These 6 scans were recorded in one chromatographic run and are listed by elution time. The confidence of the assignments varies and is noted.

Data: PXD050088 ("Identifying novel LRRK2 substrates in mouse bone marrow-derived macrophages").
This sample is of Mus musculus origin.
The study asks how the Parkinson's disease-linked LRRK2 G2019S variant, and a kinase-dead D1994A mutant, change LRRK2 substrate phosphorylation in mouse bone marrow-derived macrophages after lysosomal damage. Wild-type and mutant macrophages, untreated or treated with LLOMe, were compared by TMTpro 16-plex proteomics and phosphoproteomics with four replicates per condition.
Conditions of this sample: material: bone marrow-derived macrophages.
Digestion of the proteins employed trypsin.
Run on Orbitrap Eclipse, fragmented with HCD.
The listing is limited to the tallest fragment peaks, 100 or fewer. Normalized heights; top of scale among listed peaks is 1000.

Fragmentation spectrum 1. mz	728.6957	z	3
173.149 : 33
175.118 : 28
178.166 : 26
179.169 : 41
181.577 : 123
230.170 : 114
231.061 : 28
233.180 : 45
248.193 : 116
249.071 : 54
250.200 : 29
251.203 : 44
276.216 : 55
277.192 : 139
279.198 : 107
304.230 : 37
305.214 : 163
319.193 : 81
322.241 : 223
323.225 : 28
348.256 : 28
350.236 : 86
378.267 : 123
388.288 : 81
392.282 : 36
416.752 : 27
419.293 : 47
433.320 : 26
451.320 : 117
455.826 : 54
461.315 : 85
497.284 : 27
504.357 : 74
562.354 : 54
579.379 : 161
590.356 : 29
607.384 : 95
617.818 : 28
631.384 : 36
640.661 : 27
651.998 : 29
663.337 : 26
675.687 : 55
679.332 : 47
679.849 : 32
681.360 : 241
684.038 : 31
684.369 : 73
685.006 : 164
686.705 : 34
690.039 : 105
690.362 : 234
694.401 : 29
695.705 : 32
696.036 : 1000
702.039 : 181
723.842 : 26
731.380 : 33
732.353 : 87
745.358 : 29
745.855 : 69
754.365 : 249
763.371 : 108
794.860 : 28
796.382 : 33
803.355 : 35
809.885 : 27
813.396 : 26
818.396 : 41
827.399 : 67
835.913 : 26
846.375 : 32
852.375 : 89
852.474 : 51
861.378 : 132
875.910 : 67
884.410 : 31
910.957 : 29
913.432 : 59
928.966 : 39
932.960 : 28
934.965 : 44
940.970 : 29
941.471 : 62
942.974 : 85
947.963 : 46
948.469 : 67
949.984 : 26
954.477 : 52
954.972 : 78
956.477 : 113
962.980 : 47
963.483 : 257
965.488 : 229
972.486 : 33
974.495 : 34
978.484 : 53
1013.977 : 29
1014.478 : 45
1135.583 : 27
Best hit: [+304.2071]-RT[+79.9663]SSRC[+57.0215]AEGTDQK[+304.2071]
Estimated confidence: fair
Other candidates: [+304.2071]-RTS[+79.9663]SRC[+57.0215]AEGTDQK[+304.2071] [speculative]; [+304.2071]-RTSS[+79.9663]RC[+57.0215]AEGTDQK[+304.2071] [speculative]
Positional isomers that this scan does not fully resolve.
Assignments for the first candidate: prec-H3PO4+++ at 696.04, b11-H3PO4++ at 754.37, tag ion at 305.21, y2 at 579.38, y1 at 451.32, y11-NH3++ at 763.37, b1 at 461.32, y2-NH3 at 562.35, b5-H2O at 954.48, y5 at 852.47, b12-H3PO4++ at 818.40, b3-H3PO4 at 631.38, b11++ at 803.36, b5 at 972.49, y3 at 694.40, b8-H3PO4++ at 617.82, y12-H3PO4++ at 813.40, a1 at 433.32

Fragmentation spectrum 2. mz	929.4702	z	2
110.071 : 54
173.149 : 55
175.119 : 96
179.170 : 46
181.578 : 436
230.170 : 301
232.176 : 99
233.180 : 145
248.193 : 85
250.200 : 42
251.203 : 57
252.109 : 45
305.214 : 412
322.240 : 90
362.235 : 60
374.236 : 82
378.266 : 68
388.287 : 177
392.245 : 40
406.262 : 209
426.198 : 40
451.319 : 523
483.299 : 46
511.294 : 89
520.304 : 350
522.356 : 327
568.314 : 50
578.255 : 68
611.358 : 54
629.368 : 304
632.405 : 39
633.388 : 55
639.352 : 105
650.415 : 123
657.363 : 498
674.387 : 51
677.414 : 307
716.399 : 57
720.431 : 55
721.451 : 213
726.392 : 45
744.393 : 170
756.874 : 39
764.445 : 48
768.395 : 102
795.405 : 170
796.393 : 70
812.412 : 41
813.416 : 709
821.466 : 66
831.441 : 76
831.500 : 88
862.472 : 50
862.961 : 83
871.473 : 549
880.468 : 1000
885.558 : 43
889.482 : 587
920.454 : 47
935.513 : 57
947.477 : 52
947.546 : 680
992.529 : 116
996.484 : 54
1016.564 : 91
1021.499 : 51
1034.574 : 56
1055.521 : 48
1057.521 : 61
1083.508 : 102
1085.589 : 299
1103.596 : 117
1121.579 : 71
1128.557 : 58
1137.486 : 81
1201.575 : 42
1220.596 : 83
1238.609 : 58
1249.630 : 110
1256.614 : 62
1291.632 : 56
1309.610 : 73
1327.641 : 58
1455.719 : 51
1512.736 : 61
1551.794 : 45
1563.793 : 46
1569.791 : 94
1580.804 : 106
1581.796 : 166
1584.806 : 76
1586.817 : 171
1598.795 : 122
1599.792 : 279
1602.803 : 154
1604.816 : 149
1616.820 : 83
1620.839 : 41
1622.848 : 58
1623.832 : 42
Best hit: [+304.2071]-TNHSS[+79.9663]PEAQAK[+304.2071]
Estimated confidence: firm
Explained intensity: 38%
Assignments: b5-H3PO4 at 813.42, y6 at 947.55, y1 at 451.32, b3 at 657.36, tag ion at 305.21, b2 at 520.30, y2 at 522.36, a3 at 629.37, y4 at 721.45, b1 at 406.26, b4 at 744.39, y3 at 650.42, y8-H3PO4 at 1103.60, b3-H2O at 639.35, y7-H3PO4 at 1016.56, b7 at 1137.49, a1 at 378.27, b9-H3PO4 at 1238.61, a4 at 716.40, y3-NH3 at 633.39, imm H at 110.07, internal NH at 252.11, y8 at 1201.58, internal PEAQ at 426.20, y3-H2O at 632.41

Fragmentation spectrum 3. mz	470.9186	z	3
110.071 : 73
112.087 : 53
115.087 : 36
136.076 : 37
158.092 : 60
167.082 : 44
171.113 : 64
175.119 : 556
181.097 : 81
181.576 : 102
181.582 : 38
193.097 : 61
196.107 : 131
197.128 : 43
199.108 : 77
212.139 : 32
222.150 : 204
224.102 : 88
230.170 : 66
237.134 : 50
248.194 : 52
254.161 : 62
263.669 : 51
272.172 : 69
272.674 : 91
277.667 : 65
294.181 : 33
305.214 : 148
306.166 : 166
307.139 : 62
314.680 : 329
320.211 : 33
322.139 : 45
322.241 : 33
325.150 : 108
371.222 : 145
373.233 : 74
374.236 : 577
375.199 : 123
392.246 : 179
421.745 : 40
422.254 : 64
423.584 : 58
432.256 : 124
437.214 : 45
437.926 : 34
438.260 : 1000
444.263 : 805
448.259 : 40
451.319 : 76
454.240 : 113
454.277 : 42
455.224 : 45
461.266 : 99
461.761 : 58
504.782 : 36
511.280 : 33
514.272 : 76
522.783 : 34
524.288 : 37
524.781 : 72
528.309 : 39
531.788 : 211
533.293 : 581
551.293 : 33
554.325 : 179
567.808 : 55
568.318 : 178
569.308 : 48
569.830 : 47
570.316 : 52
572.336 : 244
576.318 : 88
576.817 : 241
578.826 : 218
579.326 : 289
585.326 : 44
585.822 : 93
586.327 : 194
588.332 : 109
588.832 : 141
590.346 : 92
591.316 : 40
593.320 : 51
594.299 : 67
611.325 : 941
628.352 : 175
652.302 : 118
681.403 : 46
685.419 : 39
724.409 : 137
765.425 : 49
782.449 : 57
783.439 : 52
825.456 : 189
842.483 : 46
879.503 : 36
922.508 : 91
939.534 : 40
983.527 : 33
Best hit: [+304.2071]-S[+79.9663]PTIPRAER
Estimated confidence: firm
Explained intensity: 40%
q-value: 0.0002
Assignments: prec-H3PO4+++ at 438.26, y5-NH3 at 611.33, y1 at 175.12, y5++ at 314.68, b3-H3PO4 at 572.34, y7-NH3 at 825.46, y5 at 628.35, y5-NH3++ at 306.17, tag ion at 305.21, y6++ at 371.22, y6-NH3 at 724.41, y3 at 375.20, b3-H2O at 652.30, internal PRAE at 454.24, y8-H2O++ at 461.27, y8-NH3 at 922.51, y4-NH3 at 514.27, y1-NH3 at 158.09, y8-NH3++ at 461.76, imm R-NH3 at 112.09, b8-H3PO4++ at 569.83, y7 at 842.48, y7++ at 421.75, y8 at 939.53, b4-H3PO4 at 685.42

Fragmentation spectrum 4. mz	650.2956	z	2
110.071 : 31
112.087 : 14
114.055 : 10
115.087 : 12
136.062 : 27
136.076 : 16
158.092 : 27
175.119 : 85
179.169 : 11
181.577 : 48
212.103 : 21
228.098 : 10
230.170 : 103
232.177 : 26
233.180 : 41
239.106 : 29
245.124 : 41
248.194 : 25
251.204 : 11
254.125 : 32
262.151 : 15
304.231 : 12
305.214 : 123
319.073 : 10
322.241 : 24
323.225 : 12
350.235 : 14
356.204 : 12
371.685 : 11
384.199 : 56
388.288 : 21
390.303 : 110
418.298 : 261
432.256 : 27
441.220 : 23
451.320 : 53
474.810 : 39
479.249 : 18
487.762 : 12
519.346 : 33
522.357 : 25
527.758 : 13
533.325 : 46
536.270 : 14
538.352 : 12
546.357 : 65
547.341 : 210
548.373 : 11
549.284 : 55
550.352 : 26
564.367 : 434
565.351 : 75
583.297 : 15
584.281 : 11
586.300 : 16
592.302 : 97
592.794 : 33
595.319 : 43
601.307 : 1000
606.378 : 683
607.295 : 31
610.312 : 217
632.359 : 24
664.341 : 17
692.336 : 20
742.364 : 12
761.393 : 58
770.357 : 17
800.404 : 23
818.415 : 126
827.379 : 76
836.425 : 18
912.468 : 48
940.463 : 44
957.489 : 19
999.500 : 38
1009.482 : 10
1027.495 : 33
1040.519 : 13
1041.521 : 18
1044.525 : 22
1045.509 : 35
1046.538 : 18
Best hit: [+42.0106]-ANRGPS[+79.9663]YGLSR
Estimated confidence: firm
Explained intensity: 34%
Assignments: prec-H3PO4++ at 601.31, y8-H3PO4 at 818.42, y1 at 175.12, b8-H3PO4 at 827.38, y7-H3PO4 at 761.39, b3 at 384.20, b9-H3PO4 at 940.46, y5 at 595.32, y2-NH3 at 245.12, b10-H3PO4 at 1027.50, b6-H3PO4 at 607.30, y4 at 432.26, y1-NH3 at 158.09, b4 at 441.22, b7-H3PO4 at 770.36, y6-H3PO4 at 664.34, imm Y at 136.08, y2 at 262.15, imm R-NH3 at 112.09, a3 at 356.20, y9-H3PO4++ at 487.76, b1 at 114.06, b2 at 228.10

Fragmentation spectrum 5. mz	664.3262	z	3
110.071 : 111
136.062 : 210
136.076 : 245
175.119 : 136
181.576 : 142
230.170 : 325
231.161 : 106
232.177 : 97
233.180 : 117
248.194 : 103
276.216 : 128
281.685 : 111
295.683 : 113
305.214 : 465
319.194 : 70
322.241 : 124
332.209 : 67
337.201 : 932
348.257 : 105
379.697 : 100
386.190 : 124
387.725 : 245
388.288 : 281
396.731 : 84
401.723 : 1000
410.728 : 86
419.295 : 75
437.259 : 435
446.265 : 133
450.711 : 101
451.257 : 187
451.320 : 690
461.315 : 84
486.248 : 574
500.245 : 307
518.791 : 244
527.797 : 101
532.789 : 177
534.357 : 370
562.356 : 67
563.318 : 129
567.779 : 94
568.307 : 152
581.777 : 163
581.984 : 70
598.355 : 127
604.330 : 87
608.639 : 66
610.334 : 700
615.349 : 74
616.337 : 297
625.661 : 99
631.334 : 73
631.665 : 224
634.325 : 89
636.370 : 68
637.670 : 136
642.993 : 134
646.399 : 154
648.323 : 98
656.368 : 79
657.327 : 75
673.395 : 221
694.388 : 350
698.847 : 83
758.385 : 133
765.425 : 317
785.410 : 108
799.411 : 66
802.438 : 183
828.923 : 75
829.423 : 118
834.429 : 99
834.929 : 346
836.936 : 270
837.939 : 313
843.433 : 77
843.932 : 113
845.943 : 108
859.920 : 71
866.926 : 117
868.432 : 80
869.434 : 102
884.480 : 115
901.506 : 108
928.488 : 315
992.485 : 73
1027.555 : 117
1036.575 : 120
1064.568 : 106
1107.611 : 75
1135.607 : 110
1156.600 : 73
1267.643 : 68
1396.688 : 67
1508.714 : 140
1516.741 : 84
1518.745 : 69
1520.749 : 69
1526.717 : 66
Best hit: [+304.2071]-RET[+79.9663]EVYAC[+57.0215]M[+15.9949]K[+304.2071]
Estimated confidence: firm
Explained intensity: 46%
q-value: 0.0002
Assignments: b4-H3PO4++ at 401.72, b3-H3PO4++ at 337.20, y1 at 451.32, tag ion at 305.21, y2-CH4SO at 534.36, y3-CH4SO at 694.39, y4-CH4SO at 765.43, y5-CH4SO at 928.49, b5++ at 500.25, imm Y at 136.08, prec-H3PO4+++ at 631.67, b3-H3PO4 at 673.40, b5-H3PO4++ at 451.26, b4-H3PO4 at 802.44, b6-H3PO4++ at 532.79, b6++ at 581.78, b7-H3PO4++ at 568.31, prec-CH4SO+++ at 642.99, y3 at 758.39, y2 at 598.36, b3++ at 386.19, y4 at 829.42, y6-CH4SO at 1027.56, b2++ at 295.68, b7-H3PO4 at 1135.61, b5-H3PO4 at 901.51, b1++ at 231.16, b6-H3PO4 at 1064.57, b4++ at 450.71, y3++ at 379.70, b8-H3PO4++ at 648.32, b1 at 461.32, y5 at 992.49, y7-CH4SO at 1156.60

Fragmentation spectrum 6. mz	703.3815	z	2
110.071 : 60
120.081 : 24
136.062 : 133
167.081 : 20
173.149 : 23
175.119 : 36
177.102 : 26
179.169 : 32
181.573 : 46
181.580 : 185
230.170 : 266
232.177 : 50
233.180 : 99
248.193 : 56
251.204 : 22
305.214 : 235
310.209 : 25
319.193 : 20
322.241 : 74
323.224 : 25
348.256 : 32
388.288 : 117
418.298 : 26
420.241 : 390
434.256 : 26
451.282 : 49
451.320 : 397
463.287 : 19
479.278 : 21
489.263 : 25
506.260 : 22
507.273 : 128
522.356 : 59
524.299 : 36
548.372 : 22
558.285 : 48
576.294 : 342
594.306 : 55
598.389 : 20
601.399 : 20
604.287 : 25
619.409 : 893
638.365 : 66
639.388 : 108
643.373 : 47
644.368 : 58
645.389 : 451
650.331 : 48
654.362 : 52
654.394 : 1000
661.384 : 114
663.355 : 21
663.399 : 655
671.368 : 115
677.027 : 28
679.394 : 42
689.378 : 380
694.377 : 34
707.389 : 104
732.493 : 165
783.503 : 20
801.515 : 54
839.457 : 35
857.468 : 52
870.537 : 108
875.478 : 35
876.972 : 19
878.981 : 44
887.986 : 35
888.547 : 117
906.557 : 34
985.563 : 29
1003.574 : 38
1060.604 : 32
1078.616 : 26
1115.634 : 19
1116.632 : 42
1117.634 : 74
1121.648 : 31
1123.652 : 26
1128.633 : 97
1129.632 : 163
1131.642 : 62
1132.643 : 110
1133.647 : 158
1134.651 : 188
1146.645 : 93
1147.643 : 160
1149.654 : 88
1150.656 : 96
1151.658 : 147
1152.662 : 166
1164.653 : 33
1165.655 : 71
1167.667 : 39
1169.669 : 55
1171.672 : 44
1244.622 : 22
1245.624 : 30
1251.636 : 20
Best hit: [+304.2071]-DSS[+79.9663]LPAK[+304.2071]
Estimated confidence: firm
Explained intensity: 41%
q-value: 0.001
Assignments: prec-H3PO4++ at 654.39, y3 at 619.41, y1 at 451.32, b1 at 420.24, b4-H3PO4 at 689.38, b3-H3PO4 at 576.29, tag ion at 305.21, y4 at 732.49, b2 at 507.27, y6-H3PO4 at 888.55, y2 at 522.36, y5-H3PO4 at 801.52, b6-H3PO4 at 857.47, prec-H2O++ at 694.38, b2-H2O at 489.26, a2 at 479.28, y3-H2O at 601.40